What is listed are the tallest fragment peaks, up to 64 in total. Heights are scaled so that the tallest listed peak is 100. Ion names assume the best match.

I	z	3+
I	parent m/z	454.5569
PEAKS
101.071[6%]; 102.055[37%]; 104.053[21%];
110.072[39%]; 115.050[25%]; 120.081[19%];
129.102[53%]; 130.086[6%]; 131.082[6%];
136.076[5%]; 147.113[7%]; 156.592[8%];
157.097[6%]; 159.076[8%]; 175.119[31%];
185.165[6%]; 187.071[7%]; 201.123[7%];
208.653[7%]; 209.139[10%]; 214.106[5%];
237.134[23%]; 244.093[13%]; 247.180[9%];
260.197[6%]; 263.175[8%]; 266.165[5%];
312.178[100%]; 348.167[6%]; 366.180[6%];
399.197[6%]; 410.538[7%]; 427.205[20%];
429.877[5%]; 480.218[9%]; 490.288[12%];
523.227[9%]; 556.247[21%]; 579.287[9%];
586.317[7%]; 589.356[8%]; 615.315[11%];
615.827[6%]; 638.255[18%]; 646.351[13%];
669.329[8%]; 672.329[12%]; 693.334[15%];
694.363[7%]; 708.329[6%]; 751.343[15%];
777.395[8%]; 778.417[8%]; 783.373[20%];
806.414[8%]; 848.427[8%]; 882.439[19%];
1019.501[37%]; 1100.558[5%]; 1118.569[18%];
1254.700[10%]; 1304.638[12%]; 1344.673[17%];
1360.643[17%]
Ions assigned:
102.055	immonium E
110.072	immonium H
115.050	b2
156.592	y2^2
159.076	int GE-CO
175.119	y1
187.071	int GE
209.139	int VH-CO
214.106	y3^2
237.134	int VH
244.093	b3
312.178	y2
427.205	y3
480.218	b5
556.247	y4
579.287	b6
669.329	y5
693.334	b7
778.417	a8
783.373	y6
806.414	b8
882.439	y7
1019.501	y8
1100.558	y9-H2O
1118.569	y9
1304.638	y11
Peptide call: GGEVHVNLEDHR
Assignment confidence: 99%
Elemental formula: C56H88N20O20 | Precursor mass error: +0.4 ppm | Protein: NSFL1 cofactor p47 (NEMVEDRAFT_v1g113586, A7SCW2) | Location: 255-266 | Organism: Nematostella vectensis | Neutral mass: 1360.649 Da | Order not fixed by the main ion series: none

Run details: The biological source of the sample is Nematostella vectensis. The peptides result from digestion with trypsin. Recorded on Q Exactive. Peaks come from MaxQuant's processed lists, in which most multiply charged fragments are given as 1+.